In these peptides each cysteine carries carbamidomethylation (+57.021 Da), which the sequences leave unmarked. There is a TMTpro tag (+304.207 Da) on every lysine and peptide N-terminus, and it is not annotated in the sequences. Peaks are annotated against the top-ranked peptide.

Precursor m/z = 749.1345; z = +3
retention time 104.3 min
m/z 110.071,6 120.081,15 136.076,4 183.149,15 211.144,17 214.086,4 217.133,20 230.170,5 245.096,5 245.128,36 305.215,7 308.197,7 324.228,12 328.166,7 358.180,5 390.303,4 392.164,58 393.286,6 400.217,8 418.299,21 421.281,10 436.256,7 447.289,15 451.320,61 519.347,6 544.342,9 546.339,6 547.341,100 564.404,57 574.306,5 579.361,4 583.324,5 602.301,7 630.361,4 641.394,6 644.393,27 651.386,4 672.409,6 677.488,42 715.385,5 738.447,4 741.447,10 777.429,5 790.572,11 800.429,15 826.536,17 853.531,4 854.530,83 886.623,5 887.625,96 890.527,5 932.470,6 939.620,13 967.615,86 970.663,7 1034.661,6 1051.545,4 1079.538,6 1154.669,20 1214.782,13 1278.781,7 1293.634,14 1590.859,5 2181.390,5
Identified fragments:
* 451.320 = y1+
* 564.404 = y2+
* 677.488 = y3+
* 790.572 = y4+
* 887.625 = y5+
* 1034.661 = y6+
* 1278.781 = y8+
* 418.299 = b1+
* 547.341 = b2+
* 644.393 = b3+
* 741.447 = b4+
* 854.530 = b5+
* 967.615 = b6+
* 970.663 = y6-CH4SO+
* 1214.782 = y8-CH4SO+
* 390.303 = a1+
* 519.347 = a2+
* 826.536 = a5+
* 939.620 = a6+
* 183.149 = internal-PL-CO
* 211.144 = internal-PL
* 217.133 = internal-PF-CO
* 245.096 = internal-M[Oxidation]P
* 245.128 = internal-PF
* 308.197 = internal-PPL
* 324.228 = internal-PLI
* 358.180 = internal-M[Oxidation]PL
* 392.164 = internal-PFM[Oxidation]
* 421.281 = internal-PPLI
* 602.301 = internal-PFM[Oxidation]PL
* 715.385 = internal-PLIPFM[Oxidation]
* 120.081 = imm. F
* 305.215 = intact tag
Top candidate: LEPPLIPFM[Oxidation]PLLIK (high, 99%)
Modifications: oxidation on M9 | Calculated mass: 2244.3817 Da | Precursor mass error: +0.0 ppm | Observed mass: 2244.382 Da

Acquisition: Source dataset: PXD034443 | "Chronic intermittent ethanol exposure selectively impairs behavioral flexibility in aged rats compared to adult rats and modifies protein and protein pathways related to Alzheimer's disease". The sample analysed here came from Rattus norvegicus. Conditions of this sample: material: hippocampus; time: young adult (8 weeks old at start); tmt mix: ethanol gavage and water gavage rats; fraction: 22. Proteins were cut into peptides with trypsin. Spectrometer: Q Exactive HF.